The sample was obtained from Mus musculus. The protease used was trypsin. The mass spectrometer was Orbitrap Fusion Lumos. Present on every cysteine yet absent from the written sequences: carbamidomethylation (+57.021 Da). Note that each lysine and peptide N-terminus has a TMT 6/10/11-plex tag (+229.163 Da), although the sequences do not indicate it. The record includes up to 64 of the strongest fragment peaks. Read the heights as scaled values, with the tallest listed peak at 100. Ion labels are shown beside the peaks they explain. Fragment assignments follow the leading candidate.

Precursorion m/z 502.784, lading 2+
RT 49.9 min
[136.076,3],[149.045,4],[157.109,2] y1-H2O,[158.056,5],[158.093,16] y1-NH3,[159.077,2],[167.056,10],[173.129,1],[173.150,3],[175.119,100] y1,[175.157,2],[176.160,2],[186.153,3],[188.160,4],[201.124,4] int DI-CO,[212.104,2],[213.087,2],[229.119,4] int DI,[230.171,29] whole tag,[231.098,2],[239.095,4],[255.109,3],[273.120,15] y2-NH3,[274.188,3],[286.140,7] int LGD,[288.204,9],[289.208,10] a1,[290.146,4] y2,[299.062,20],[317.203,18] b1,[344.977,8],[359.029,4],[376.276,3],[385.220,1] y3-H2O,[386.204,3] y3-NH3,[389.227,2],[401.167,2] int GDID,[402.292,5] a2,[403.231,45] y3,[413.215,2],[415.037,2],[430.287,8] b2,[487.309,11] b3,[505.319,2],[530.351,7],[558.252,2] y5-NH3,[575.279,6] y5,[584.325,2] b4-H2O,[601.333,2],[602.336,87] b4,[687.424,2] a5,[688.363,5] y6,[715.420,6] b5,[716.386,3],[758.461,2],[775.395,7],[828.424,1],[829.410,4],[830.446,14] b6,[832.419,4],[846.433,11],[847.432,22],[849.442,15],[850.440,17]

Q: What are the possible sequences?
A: SLGDIDR
Posterior probability: 0.99